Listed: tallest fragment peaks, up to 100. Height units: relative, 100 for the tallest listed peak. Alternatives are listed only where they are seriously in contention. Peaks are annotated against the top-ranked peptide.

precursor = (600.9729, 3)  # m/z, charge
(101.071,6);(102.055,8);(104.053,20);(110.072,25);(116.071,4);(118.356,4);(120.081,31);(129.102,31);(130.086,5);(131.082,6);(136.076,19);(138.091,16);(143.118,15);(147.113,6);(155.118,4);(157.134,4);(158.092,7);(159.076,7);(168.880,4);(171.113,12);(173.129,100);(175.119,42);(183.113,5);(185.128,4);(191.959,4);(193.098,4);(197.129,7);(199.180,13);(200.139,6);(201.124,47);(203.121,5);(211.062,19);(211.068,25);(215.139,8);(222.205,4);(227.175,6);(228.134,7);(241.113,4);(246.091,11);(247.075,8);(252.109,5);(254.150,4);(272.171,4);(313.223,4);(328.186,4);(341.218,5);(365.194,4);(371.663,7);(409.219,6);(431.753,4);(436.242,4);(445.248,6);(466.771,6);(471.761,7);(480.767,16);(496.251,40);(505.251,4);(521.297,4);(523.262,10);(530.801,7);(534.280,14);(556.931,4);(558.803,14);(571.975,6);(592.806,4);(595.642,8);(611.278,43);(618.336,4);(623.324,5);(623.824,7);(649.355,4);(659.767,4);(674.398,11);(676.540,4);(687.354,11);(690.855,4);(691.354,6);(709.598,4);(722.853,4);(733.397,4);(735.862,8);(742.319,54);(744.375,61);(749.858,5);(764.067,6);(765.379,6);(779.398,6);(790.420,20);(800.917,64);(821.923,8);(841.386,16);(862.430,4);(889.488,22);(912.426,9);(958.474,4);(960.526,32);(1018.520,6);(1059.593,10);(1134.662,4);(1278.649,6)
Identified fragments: Imm-M (104.053), Imm-H (110.072), Imm-F (120.081), a2 (131.082), y1-NH3 (158.092), b2 (159.076), y1 (175.119), internal IGG (228.134), internal GGH (252.109), b3-H2O (254.150), internal AVVA (341.218), internal IGGH (365.194), y6++ (371.663), y3 (409.219), b10-H2O++ (436.242), b10++ (445.248), b11-H2O++ (471.761), b11++ (480.767), y4 (496.251), b6-H2O (505.251), b12-H2O++ (521.297), b6 (523.262), y5 (611.278), b8 (691.354), y6 (742.319), y15++ (765.379), b9 (790.420), y16++ (821.923), y7 (841.386), b10 (889.488), y8 (912.426), b11 (960.526), b12 (1059.593), y12 (1278.649)
Possible peptides:
1) GTIGGHPAVVAVMDSSFR, firm
Modifications: none | Calculated monoisotopic mass: 1799.8989 Da | Source protein: Acetyl-coenzyme A carboxylase carboxyl transferase subunit beta (accD, C0SP93) | Protein positions: 115-132 | Neutral mass: 1799.897 Da | Order taken from the database: G1-T2, G4-H6, P7-A8, S16-F17

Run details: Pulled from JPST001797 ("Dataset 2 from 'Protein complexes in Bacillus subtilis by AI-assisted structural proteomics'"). Sampled organism(s): Bacillus subtilis subsp. subtilis str. 168. Sample details: strain: 168; material: cell debris (insoluble fraction); treatment: in-cell crosslinking with DSSO; fraction: SCX 14. Digest: trypsin. The data come from Q Exactive HF.